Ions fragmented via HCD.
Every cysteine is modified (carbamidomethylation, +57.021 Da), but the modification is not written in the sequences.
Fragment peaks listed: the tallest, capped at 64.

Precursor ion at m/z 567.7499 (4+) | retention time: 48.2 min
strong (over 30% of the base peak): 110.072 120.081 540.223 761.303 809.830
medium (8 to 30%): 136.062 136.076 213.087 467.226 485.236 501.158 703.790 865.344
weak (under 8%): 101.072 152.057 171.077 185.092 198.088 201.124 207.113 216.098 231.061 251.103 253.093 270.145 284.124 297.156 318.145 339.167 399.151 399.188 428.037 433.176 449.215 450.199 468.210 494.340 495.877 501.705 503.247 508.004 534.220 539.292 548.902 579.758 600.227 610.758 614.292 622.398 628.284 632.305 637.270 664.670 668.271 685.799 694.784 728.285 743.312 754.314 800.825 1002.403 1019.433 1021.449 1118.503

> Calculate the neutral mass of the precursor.
Multiplying (m/z − 1.00728) by 4 gives a neutral mass of 2266.970 Da.

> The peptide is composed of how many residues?
The peptide has 20 residues.

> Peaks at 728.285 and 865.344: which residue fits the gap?
The distance between the peaks is 137.059, which fits the residue mass of histidine (H), 137.059.

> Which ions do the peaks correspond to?
101.072 -> a1 | 110.072 -> imm(H) | 120.081 -> imm(F) | 185.092 -> int. PD-CO | 198.088 -> b2-H2O | 201.124 -> int. VT | 213.087 -> int. PD | 216.098 -> b2 | 231.061 -> y2-H2O | 253.093 -> int. HD | 284.124 -> int. PDA | 297.156 -> b3-H2O | 399.151 -> int. PDAD | 399.188 -> b4-NH3 | 433.176 -> y7++ | 485.236 -> b5-H2O | 501.158 -> y4 | 501.705 -> y8++ | 503.247 -> b5 | 540.223 -> y14+++ | 600.227 -> y5 | 610.758 -> y10++ | 632.305 -> b6-H2O | 668.271 -> y11++ | 694.784 -> y12-H2O++ | 703.790 -> y12++ | 728.285 -> y6 | 761.303 -> y13++ | 800.825 -> y14-H2O++ | 809.830 -> y14++ | 865.344 -> y7 | 1002.403 -> y8

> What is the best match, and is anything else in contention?
QSVTSFPDADAFHHQVHDDD
Reliability: very high, 99%